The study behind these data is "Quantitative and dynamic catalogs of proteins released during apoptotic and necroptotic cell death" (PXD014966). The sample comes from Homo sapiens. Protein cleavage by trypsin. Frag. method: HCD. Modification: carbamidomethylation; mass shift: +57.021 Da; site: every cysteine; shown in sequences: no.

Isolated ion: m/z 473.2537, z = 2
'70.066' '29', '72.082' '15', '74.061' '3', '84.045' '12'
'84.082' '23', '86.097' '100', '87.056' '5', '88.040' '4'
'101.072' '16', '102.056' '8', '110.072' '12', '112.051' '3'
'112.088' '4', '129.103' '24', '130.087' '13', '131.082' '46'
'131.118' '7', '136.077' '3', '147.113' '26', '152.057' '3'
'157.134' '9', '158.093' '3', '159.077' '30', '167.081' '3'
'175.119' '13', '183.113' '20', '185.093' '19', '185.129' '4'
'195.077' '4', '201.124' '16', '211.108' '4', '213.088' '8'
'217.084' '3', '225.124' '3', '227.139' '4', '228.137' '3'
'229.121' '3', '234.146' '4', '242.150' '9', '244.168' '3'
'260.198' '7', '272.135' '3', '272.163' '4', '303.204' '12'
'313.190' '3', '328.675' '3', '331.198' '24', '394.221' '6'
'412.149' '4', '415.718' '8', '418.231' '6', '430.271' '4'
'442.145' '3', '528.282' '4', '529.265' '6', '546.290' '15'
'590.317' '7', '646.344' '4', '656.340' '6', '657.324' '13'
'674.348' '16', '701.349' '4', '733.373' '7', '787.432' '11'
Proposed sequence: SALQQDGVK
Est. probability: 0.99
Other candidates: none
Mods: none
Molecular formula: C39H68N12O15
Monoisotopic mass: 944.4927 Da
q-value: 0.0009
From protein: Rho-related GTP-binding protein RhoG (RHOG, P84095)
Peaks accounted for: {"y_1": 147.11, "y_3": 303.20, "y_4": 418.23, "y_5": 546.29, "y_6": 674.35, "y_7": 787.43, "y_7^2+": 394.22, "b_2": 159.08, "b_3": 272.16, "b_5": 528.28, "y_1-H2O": 129.10, "y_1-NH3": 130.09, "y_5-NH3": 529.27, "y_6-H2O": 656.34, "y_6-NH3": 657.32, "y_6-H2O^2+": 328.68, "a_2": 131.08, "a_3": 244.17, "internal AL-CO": 157.13, "internal AL": 185.13, "internal LQ": 242.15, "internal ALQ": 313.19, "V immonium": 72.08, "Q-NH3 immonium": 84.05, "K-NH3 immonium": 84.08, "L/I immonium": 86.10, "D immonium": 88.04, "Q immonium": 101.07}